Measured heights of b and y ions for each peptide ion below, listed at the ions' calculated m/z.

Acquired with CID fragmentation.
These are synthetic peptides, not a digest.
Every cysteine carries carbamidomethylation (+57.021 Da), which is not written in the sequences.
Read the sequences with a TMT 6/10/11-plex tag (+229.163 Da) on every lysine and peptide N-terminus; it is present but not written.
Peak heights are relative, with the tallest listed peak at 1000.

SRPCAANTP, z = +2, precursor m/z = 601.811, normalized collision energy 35
217.118 -- 20 (y2)
401.216 -- 20 (b5(2+))
436.734 -- 20 (b6(2+))
473.303 -- 60 (b2)
493.756 -- 290 (b7(2+))
544.279 -- 1000 (b8(2+))
570.356 -- 20 (b3)
730.387 -- 20 (b4)
801.424 -- 10 (b5)
872.461 -- 40 (b6)
986.504 -- 60 (b7)
1087.552 -- 70 (b8)

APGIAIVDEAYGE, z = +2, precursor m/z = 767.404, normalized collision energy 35
301.207 -- 259 (b1)
368.145 -- 296 (y3)
439.182 -- 111 (y4)
568.366 -- 259 (b4)
639.403 -- 222 (b5)
683.252 -- 444 (y6)
752.487 -- 1000 (b6)
782.320 -- 259 (y7)
851.555 -- 741 (b7)
895.404 -- 111 (y8)
966.582 -- 333 (b8)
1095.625 -- 222 (b9)
1166.662 -- 667 (b10)
1233.600 -- 519 (y12)

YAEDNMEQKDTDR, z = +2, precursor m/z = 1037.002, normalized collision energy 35
391.194 -- 220 (y3)
393.234 -- 150 (b1)
464.271 -- 100 (b2)
506.221 -- 40 (y4)
593.313 -- 180 (b3)
626.314 -- 20 (y8(2+))
683.335 -- 280 (y9(2+))
708.340 -- 980 (b4)
740.849 -- 90 (y10(2+))
784.395 -- 10 (b9(2+))
805.370 -- 30 (y11(2+))
822.383 -- 100 (b5)
840.888 -- 30 (y12(2+))
841.908 -- 180 (b10(2+))
863.478 -- 40 (y5)
892.432 -- 20 (b11(2+))
949.946 -- 1000 (b12(2+))
953.424 -- 120 (b6)
991.537 -- 210 (y6)
1082.466 -- 250 (b7)
1120.580 -- 70 (y7)
1210.525 -- 60 (b8)
1251.620 -- 60 (y8)
1365.663 -- 660 (y9)
1480.690 -- 130 (y10)
1567.783 -- 50 (b9)
1609.733 -- 50 (y11)
1680.770 -- 90 (y12)
1682.810 -- 420 (b10)
1783.857 -- 10 (b11)
1898.884 -- 420 (b12)

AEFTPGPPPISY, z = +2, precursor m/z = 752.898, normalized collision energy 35
269.113 -- 30 (y2)
430.250 -- 20 (b2)
576.303 -- 60 (y5)
577.318 -- 220 (b3)
673.356 -- 140 (y6)
678.366 -- 1000 (b4)
730.377 -- 80 (y7)
827.430 -- 810 (y8)
832.440 -- 210 (b6)
928.477 -- 200 (y9)
929.493 -- 170 (b7)
1026.546 -- 10 (b8)
1075.546 -- 10 (y10)
1236.683 -- 110 (b10)

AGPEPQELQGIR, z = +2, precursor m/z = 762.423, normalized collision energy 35
288.203 -- 10 (y2)
301.207 -- 170 (b1)
345.224 -- 40 (y3)
358.229 -- 140 (b2)
422.238 -- 10 (y7(2+))
455.282 -- 40 (b3)
470.764 -- 40 (y8(2+))
473.283 -- 40 (y4)
583.812 -- 40 (y10(2+))
584.324 -- 750 (b4)
586.367 -- 340 (y5)
612.323 -- 30 (y11(2+))
681.377 -- 20 (b5)
715.410 -- 40 (y6)
809.435 -- 80 (b6)
843.468 -- 20 (y7)
938.478 -- 360 (b7)
940.521 -- 1000 (y8)
1051.562 -- 150 (b8)
1069.564 -- 40 (y9)
1166.616 -- 250 (y10)
1179.621 -- 150 (b9)
1223.638 -- 500 (y11)
1236.642 -- 80 (b10)
1349.726 -- 150 (b11)

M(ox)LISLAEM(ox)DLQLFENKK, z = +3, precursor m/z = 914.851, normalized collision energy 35
739.461 -- 1000 (y8(2+))
870.492 -- 250 (y10(2+))
1070.590 -- 250 (y14(2+))
1123.688 -- 250 (y5)
1184.139 -- 250 (b16(2+))

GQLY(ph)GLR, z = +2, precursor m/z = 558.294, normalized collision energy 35
175.119 -- 220 (y1)
287.192 -- 160 (b1)
288.203 -- 40 (y2)
345.224 -- 70 (y3)
415.250 -- 260 (b2)
528.334 -- 390 (b3)
588.254 -- 140 (y4)
701.338 -- 210 (y5)
771.364 -- 320 (b4)
828.385 -- 550 (b5)
829.397 -- 40 (y6)
941.469 -- 1000 (b6)

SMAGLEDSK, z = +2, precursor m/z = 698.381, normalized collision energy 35
317.202 -- 110 (b1)
376.276 -- 190 (y1)
448.243 -- 150 (b2)
463.308 -- 1000 (y2)
474.764 -- 20 (y7(2+))
519.280 -- 180 (b3)
576.301 -- 110 (b4)
578.335 -- 170 (y3)
707.377 -- 90 (y4)
818.428 -- 150 (b6)
820.461 -- 60 (y5)
877.483 -- 290 (y6)
933.455 -- 890 (b7)
948.520 -- 160 (y7)
1020.487 -- 130 (b8)
1079.560 -- 100 (y8)